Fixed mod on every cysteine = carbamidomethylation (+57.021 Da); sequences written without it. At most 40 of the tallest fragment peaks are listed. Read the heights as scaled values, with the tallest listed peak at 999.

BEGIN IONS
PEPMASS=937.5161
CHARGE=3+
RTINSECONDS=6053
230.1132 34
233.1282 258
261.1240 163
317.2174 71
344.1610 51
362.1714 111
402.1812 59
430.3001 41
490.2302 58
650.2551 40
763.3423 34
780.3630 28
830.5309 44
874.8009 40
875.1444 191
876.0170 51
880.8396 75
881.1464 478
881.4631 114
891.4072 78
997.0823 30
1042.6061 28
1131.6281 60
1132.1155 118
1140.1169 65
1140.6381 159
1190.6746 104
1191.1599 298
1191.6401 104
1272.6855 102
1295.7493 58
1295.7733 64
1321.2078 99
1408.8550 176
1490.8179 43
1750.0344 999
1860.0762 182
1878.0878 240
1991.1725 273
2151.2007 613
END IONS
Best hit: GIPYTQCLQPMILPRPDLSSLLGIK
Probability: 99%
Runners-up: nothing close
PTMs: only the fixed ones
Chemical formula: C127H212N32O35S2
Theoretical neutral mass: 2809.5234 Da
Explained intensity: 65%
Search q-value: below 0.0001
From protein: GST N-terminal domain-containing protein (SMACR_04035, A0A8S8ZZK8)
Taxon: Sordaria macrospora
Neutral mass: 2809.526 Da
Order not shown by the fragments: G1-Y4, P10-I12, P14-R15, P16-D17, L18-L21, G23-K25
Peak identities: 317.22 y3 | 430.30 y4 | 830.53 y8 | 1042.61 y10 | 1295.77 y12 | 1408.86 y13 | 1750.03 y16 | 1878.09 y17 | 1991.17 y18 | 2151.20 y19 | 1140.12 y20 2+ | 1190.67 y21 2+ | 1860.08 y17-H2O | 1131.63 y20-NH3 2+ | 230.11 internal-TQ | 233.13 internal-PY-CO | 261.12 internal-PY | 344.16 internal-PYT-H2O | 362.17 internal-PYT | 402.18 internal-QCL | 490.23 internal-PYTQ | 650.26 internal-PYTQC | 763.34 internal-PYTQCL

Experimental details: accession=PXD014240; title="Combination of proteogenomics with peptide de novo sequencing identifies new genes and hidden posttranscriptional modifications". The sample analysed here came from Sordaria macrospora. The protease here was trypsin.